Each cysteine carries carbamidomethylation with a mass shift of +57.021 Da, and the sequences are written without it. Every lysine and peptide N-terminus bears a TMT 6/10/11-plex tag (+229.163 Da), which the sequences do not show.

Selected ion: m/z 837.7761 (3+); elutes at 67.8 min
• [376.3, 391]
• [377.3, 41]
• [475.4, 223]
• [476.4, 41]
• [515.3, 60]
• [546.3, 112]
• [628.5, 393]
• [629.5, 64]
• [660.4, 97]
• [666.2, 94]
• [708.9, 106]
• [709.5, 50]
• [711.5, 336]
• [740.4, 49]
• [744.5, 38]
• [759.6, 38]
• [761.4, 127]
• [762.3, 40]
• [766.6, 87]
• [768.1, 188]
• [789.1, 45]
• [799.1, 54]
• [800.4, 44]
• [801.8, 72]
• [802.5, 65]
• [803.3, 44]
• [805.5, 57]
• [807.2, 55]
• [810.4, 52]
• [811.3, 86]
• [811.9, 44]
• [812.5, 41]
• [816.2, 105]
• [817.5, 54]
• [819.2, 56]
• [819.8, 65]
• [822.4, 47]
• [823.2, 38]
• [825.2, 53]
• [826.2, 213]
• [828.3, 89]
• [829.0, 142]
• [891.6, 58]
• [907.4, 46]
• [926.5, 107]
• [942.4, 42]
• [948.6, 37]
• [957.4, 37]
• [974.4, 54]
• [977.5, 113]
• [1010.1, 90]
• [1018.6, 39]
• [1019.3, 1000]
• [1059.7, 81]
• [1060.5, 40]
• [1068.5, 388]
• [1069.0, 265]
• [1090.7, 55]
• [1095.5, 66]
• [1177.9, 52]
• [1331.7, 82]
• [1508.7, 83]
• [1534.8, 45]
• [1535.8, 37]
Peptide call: ADVLPSSTCNFLSETNAVK, firm, 99%
Modified residues: only the fixed ones
Calculated mass: 2510.3092 Da
Share of listed intensity explained: 62%
Bond coverage: 10 of 18
Protein: PH-interacting protein (Phip, Q8VDD9)
Location: 1684-1702
Protein's organism: Mus musculus
Residues whose order the peaks leave open: A1-V3, P5-F11
Interpreted peaks: y1+ 376.3, y1+ isotope 377.3, y2+ 475.4, y2+ isotope 476.4, b3+ 515.3, y3+ 546.3, b4+ 628.5, b4+ isotope 629.5, y4+ 660.4, b11++ 711.5, y5+ 761.4, y5+ isotope 762.3, b12++ 768.1, b13-H2O++ 802.5, b13++ 811.3, b15++ 926.5, y15++ 942.4, b16-H2O++ 974.4, y7+ 977.5, b17-H2O++ 1010.1, b17++ 1019.3, b18-H2O++ 1059.7, b18++ 1068.5, y8+ 1090.7, b12+ 1534.8, b12+ isotope 1535.8

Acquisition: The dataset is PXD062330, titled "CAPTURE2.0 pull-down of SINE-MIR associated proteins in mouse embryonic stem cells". The biological source of the sample is Mus musculus. Sample details: strain: embryonic stem cells; material: cells; extract: CAPTURE2.0 biotin pull-down (biotinylated dCas9 with MIR-targeting sgRNAs). Protein cleavage by trypsin. Instrument and fragmentation method: Orbitrap Eclipse, CID. Low-resolution MS/MS; allow 0.5 m/z on fragment masses.